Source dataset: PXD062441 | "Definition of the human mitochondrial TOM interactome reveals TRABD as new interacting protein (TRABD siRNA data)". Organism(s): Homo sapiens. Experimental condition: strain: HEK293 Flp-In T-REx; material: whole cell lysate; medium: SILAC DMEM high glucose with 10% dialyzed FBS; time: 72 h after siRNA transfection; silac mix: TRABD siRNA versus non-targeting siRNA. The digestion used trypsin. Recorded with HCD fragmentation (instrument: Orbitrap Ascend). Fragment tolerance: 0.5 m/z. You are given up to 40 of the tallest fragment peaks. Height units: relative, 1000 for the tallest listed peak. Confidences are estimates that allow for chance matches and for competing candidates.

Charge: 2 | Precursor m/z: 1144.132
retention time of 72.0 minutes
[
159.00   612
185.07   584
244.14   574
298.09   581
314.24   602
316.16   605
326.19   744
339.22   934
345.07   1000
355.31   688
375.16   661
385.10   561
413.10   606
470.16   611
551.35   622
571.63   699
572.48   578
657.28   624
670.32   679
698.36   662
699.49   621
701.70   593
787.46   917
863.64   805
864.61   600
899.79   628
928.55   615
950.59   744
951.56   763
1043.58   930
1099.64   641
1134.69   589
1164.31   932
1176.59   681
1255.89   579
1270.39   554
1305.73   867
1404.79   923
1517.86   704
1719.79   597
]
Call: C[Carbamidomethyl]IALAQLLVEQNFPAIAIHR[Label:13C(6)15N(4)], strong
Modified residues: carbamidomethylation on C1 and a heavy SILAC label on R20
Formula: C97[13C]6H169N25[15N]4O27S
Cleavages seen: 8 of 19
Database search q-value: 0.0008
Protein match: Spliceosome RNA helicase DDX39B (DDX39B, Q13838)
Residues the ladder does not order: C1-A3, L4-Q6, Q11-F13, P14-H19
Peak labels: 185.07 (y1), 345.07 (b3), 657.28 (b6), 787.46 (y7), 1176.59 (y10), 1305.73 (y11), 1404.79 (y12), 1517.86 (y13)